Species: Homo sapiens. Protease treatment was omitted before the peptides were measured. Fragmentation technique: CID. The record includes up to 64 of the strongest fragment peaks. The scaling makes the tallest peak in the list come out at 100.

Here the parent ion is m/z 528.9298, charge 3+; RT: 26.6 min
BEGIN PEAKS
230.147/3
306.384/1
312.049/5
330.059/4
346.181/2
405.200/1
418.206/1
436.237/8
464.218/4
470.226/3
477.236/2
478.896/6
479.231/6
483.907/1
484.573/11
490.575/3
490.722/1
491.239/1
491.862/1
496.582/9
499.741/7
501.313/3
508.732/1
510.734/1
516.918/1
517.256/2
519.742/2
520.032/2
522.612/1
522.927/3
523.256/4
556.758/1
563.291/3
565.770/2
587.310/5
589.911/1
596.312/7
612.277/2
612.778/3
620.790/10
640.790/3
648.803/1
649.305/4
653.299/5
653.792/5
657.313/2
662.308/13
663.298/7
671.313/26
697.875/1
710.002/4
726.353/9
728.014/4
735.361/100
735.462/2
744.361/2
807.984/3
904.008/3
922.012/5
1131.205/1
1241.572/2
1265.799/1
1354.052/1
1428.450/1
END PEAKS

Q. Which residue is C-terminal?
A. P (proline).

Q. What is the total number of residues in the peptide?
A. It has 14 residues.

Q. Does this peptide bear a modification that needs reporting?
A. No, none.

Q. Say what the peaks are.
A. 587.310 -> y6, 436.237 -> y12(3+), 563.291 -> b4, 346.181 -> b5(2+) +Q, 418.206 -> b7(2+) +SG, 499.741 -> b8(2+) +Y, 556.758 -> b10(2+) +GG, 620.790 -> b11(2+) +Q, 671.313 -> b12(2+) +T, 735.361 -> b13(2+) +K, 519.742 -> b9-17(2+), 612.277 -> b11-17(2+), 662.308 -> b12-18(2+), 726.353 -> b13-18(2+), 522.927 -> precursor-18(3+), 523.256 -> precursor-17(3+), 612.778 -> b11-17(2+)+i

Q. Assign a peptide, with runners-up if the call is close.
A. YDRKQSGYGGQTKP
Confidence in the match: 0.99
Also possible: none close